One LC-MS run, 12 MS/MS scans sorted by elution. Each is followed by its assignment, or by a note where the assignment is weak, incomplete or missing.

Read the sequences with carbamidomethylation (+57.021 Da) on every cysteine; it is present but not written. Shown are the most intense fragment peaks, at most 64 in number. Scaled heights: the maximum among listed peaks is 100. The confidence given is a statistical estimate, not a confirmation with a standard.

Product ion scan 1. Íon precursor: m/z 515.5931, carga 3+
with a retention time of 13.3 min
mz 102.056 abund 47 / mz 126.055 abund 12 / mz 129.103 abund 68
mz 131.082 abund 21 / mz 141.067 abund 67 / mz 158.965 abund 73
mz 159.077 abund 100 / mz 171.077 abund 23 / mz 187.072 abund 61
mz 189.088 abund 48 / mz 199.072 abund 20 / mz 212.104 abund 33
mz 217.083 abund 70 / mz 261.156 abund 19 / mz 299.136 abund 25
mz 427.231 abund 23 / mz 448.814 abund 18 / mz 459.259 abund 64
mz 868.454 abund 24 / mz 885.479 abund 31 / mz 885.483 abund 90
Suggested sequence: GESEVSAPNSKPTNK [strong]
Peak assignments:
m/z 102.06: immonium E
m/z 129.10: y1-H2O
m/z 131.08: y2^2+
m/z 159.08: a2
m/z 187.07: b2
m/z 261.16: y2
m/z 299.14: int PNS
m/z 427.23: int PNSK
m/z 459.26: y4
m/z 868.45: y8-NH3
m/z 885.48: y8

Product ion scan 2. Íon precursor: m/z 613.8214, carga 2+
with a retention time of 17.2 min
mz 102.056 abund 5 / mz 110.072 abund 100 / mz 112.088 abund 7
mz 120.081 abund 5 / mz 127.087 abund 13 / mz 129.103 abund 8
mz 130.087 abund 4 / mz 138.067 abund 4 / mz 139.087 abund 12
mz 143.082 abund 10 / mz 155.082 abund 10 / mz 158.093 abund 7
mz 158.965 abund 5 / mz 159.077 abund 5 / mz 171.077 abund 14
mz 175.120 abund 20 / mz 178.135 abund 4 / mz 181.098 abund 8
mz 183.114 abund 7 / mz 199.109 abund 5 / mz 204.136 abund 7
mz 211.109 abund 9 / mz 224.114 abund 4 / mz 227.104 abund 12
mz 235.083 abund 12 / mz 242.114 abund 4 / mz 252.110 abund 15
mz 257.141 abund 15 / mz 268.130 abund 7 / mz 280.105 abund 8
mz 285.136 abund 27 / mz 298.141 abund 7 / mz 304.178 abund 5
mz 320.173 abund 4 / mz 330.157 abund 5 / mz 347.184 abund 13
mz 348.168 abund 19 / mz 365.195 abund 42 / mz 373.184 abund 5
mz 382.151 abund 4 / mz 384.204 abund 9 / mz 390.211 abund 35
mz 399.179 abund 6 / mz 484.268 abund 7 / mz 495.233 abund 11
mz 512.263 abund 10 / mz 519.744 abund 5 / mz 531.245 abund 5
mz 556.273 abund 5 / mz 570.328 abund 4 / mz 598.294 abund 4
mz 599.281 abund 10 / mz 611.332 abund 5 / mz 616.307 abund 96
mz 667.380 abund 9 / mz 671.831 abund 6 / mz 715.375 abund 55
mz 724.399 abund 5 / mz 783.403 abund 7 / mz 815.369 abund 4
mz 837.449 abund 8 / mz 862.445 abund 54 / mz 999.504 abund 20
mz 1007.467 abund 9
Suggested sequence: LNHFVPEAGSR [very strong]
Peak assignments:
m/z 102.06: immonium E
m/z 110.07: immonium H
m/z 112.09: immonium R-NH3
m/z 120.08: immonium F
m/z 158.09: y1-NH3
m/z 175.12: y1
m/z 199.11: int PE-CO
m/z 211.11: b2-NH3
m/z 224.11: int NH-CO
m/z 227.10: int PE
m/z 252.11: int NH
m/z 257.14: int HF-CO
m/z 285.14: int HF
m/z 298.14: int PEA
m/z 347.18: b3-H2O
m/z 348.17: b3-NH3
m/z 365.20: b3
m/z 373.18: y4-NH3
m/z 384.20: int HFV
m/z 390.21: y4
m/z 399.18: int NHF
m/z 484.27: a4
m/z 495.23: b4-NH3
m/z 512.26: b4
m/z 598.29: y6-H2O
m/z 599.28: y6-NH3
m/z 611.33: b5
m/z 616.31: y6
m/z 715.38: y7
m/z 862.45: y8
m/z 999.50: y9

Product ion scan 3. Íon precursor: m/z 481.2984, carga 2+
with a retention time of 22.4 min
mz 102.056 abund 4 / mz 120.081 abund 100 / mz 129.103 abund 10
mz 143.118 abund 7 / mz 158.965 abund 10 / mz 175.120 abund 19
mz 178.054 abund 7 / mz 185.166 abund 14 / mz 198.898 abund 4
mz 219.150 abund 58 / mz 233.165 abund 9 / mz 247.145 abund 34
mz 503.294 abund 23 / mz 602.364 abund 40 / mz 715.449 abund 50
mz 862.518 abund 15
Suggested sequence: VFLVQTVR [very strong]
Peak assignments:
m/z 120.08: immonium F
m/z 175.12: y1
m/z 219.15: a2
m/z 247.15: b2
m/z 503.29: y4
m/z 602.36: y5
m/z 715.45: y6
m/z 862.52: y7

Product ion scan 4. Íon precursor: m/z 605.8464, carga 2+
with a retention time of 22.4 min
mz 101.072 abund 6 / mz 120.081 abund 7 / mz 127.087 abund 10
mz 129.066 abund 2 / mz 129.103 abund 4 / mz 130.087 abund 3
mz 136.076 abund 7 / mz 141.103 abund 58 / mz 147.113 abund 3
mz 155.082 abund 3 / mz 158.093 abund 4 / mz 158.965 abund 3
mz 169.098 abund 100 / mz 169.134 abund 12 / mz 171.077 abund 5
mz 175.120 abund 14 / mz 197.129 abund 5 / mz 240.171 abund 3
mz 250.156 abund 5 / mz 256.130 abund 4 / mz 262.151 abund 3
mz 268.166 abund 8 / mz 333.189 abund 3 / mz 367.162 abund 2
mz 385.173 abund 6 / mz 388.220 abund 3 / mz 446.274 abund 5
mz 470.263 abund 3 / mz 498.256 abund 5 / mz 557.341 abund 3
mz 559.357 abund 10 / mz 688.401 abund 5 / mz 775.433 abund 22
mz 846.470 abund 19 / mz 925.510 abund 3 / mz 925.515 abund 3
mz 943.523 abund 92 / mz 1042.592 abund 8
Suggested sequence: APVPASELLASR [very strong]
Peak assignments:
m/z 141.10: a2
m/z 158.09: y1-NH3
m/z 169.10: b2
m/z 169.13: int PV-CO
m/z 175.12: y1
m/z 197.13: int PV
m/z 240.17: a3
m/z 250.16: b3-H2O
m/z 256.13: int PAS
m/z 262.15: y2
m/z 268.17: b3
m/z 333.19: y3
m/z 385.17: int PASE
m/z 388.22: y7^2+
m/z 446.27: y4
m/z 498.26: int PASEL
m/z 559.36: y5
m/z 688.40: y6
m/z 775.43: y7
m/z 846.47: y8
m/z 925.51: y9-H2O
m/z 943.52: y9
m/z 1042.59: y10

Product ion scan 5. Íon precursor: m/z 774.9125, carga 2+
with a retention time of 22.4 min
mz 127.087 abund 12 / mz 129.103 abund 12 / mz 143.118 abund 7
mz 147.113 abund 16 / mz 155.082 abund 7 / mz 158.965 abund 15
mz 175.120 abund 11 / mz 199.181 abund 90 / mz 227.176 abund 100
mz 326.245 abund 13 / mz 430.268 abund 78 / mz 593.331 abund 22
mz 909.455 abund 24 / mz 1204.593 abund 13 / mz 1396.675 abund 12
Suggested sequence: ILVANEGCVYPSVK [strong]
Peak assignments:
m/z 129.10: y1-H2O
m/z 147.11: y1
m/z 199.18: a2
m/z 227.18: b2
m/z 326.25: b3
m/z 430.27: y4
m/z 593.33: y5
m/z 909.46: y8

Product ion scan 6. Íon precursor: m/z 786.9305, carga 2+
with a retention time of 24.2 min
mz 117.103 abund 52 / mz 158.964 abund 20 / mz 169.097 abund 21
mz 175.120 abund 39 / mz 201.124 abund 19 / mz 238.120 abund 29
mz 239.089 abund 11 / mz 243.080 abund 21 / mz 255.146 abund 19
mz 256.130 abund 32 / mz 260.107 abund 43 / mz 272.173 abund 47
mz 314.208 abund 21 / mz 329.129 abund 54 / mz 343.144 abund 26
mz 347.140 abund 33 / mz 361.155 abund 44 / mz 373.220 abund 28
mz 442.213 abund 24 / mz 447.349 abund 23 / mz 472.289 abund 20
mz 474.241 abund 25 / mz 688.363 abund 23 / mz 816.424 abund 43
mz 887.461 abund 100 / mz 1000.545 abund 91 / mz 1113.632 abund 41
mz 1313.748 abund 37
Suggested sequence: VCSLLLAQSEVTPR [very strong]
Peak assignments:
m/z 175.12: y1
m/z 201.12: int SL
m/z 255.15: y2-NH3
m/z 260.11: b2
m/z 272.17: y2
m/z 314.21: int SLL
m/z 329.13: b3-H2O
m/z 343.14: int CSL-H2O
m/z 347.14: b3
m/z 361.16: int CSL
m/z 373.22: y3
m/z 442.21: b4-H2O
m/z 472.29: y4
m/z 474.24: int CSLL
m/z 688.36: y6
m/z 816.42: y7
m/z 887.46: y8
m/z 1000.55: y9
m/z 1113.63: y10
m/z 1313.75: y12

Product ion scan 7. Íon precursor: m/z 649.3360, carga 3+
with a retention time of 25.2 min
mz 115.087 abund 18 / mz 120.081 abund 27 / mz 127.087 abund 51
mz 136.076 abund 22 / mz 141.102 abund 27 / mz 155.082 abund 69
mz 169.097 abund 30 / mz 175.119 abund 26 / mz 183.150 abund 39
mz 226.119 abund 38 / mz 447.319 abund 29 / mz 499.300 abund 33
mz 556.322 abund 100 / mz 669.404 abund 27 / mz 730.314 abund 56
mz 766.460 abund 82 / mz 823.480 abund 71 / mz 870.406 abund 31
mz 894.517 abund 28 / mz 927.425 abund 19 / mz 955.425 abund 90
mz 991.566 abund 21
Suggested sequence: SGDRGEAGPAGPAGPIGPVGAR [strong]
Peak assignments:
m/z 127.09: int GP-CO
m/z 141.10: int PA-CO
m/z 155.08: int GP
m/z 169.10: int PA
m/z 175.12: y1
m/z 226.12: int AGP
m/z 499.30: y5
m/z 556.32: y6
m/z 669.40: y7
m/z 730.31: b8
m/z 766.46: y8
m/z 823.48: y9
m/z 894.52: y10
m/z 927.43: a11
m/z 955.43: b11
m/z 991.57: y11

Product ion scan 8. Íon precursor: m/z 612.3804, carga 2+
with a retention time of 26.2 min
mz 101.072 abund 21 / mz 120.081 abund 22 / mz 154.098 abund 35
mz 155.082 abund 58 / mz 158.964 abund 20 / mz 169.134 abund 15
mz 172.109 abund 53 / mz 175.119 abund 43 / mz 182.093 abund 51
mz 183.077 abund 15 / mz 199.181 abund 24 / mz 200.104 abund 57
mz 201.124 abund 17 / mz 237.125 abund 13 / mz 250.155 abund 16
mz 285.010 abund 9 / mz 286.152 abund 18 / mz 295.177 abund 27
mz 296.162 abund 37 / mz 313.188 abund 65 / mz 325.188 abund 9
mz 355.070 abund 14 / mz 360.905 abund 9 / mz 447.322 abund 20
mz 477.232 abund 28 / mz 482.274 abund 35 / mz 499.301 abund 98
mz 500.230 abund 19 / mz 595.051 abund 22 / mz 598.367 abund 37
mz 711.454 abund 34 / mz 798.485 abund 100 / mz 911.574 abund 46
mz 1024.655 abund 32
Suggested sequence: QALLSLVPVQR [very strong]
Peak assignments:
m/z 101.07: a1
m/z 172.11: a2
m/z 175.12: y1
m/z 182.09: b2-H2O
m/z 183.08: b2-NH3
m/z 200.10: b2
m/z 201.12: int LS
m/z 286.15: y2-NH3
m/z 295.18: b3-H2O
m/z 296.16: b3-NH3
m/z 313.19: b3
m/z 325.19: int PVQ
m/z 482.27: y4-NH3
m/z 499.30: y4
m/z 598.37: y5
m/z 711.45: y6
m/z 798.49: y7
m/z 911.57: y8
m/z 1024.66: y9

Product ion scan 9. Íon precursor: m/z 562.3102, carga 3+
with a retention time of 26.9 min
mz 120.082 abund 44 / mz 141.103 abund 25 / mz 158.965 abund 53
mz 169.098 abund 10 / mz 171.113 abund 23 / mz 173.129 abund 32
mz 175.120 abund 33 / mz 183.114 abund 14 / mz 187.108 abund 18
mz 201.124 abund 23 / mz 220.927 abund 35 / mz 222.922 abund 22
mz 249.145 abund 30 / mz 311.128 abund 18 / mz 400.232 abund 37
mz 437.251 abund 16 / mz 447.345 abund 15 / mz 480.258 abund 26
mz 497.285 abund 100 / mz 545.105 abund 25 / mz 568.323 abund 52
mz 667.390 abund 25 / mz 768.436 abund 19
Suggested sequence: SGGPTSLFAVTVAPPGAR [strong]
Peak assignments:
m/z 120.08: immonium F
m/z 141.10: int AP-CO
m/z 169.10: int AP
m/z 171.11: int AV
m/z 173.13: int SL-CO
m/z 175.12: y1
m/z 183.11: int SL-H2O
m/z 201.12: int SL
m/z 249.15: y5^2+
m/z 400.23: y4
m/z 480.26: y5-NH3
m/z 497.29: y5
m/z 568.32: y6
m/z 667.39: y7
m/z 768.44: y8

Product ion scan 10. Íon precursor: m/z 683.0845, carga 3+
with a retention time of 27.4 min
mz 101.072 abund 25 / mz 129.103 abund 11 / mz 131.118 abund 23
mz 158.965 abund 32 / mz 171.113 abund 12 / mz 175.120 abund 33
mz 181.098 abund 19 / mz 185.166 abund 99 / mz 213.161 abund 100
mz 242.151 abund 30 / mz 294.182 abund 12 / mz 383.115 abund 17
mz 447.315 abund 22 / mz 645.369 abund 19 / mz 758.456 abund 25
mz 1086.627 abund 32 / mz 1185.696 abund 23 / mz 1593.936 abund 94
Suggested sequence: IVLQPPTIVTQVIEVNKR [strong]
Peak assignments:
m/z 101.07: immonium Q
m/z 175.12: y1
m/z 185.17: a2
m/z 213.16: b2
m/z 242.15: int LQ
m/z 645.37: y5
m/z 758.46: y6
m/z 1086.63: y9
m/z 1185.70: y10
m/z 1593.94: y14

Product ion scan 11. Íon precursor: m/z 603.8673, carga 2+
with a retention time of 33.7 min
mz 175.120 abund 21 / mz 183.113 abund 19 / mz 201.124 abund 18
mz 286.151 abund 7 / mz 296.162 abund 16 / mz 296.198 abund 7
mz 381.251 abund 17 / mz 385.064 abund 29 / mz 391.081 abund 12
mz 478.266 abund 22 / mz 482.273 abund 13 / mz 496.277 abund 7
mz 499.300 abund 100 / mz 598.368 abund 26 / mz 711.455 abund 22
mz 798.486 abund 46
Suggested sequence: (pyro)-QALLSLVPVQR [very strong]
Peak assignments:
m/z 175.12: y1
m/z 183.11: int LS-H2O
m/z 201.12: int LS
m/z 286.15: y2-NH3
m/z 296.16: b3
m/z 296.20: int VPV
m/z 478.27: b5-H2O
m/z 482.27: y4-NH3
m/z 496.28: b5
m/z 499.30: y4
m/z 598.37: y5
m/z 711.46: y6
m/z 798.49: y7

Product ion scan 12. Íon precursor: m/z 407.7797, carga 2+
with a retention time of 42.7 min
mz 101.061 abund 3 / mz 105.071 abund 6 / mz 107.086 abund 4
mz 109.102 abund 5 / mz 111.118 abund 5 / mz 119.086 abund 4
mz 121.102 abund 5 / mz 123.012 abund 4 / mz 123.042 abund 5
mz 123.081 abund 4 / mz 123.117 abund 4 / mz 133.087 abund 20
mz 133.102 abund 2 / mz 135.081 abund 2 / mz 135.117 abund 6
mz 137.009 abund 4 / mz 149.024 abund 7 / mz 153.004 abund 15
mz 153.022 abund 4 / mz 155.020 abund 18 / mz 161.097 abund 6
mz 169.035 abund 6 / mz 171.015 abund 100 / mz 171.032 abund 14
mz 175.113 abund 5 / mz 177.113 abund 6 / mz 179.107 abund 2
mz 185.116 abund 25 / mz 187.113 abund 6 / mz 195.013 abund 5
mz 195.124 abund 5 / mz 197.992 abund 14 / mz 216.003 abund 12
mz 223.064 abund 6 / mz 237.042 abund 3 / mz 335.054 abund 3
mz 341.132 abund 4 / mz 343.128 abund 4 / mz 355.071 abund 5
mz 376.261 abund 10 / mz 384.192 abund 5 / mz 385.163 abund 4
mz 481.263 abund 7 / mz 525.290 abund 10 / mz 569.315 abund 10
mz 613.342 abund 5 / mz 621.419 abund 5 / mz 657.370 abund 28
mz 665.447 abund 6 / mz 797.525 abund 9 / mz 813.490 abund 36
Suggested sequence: none found

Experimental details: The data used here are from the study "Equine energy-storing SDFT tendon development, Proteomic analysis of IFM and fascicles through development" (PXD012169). This sample is of Equus caballus origin. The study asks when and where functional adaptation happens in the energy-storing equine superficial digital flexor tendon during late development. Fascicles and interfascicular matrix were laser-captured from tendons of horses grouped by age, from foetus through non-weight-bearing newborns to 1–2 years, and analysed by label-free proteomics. Experimental condition: material: superficial digital flexor tendon interfascicular matrix. The peptides come from proteins digested with trypsin. Instrument of acquisition: Q Exactive.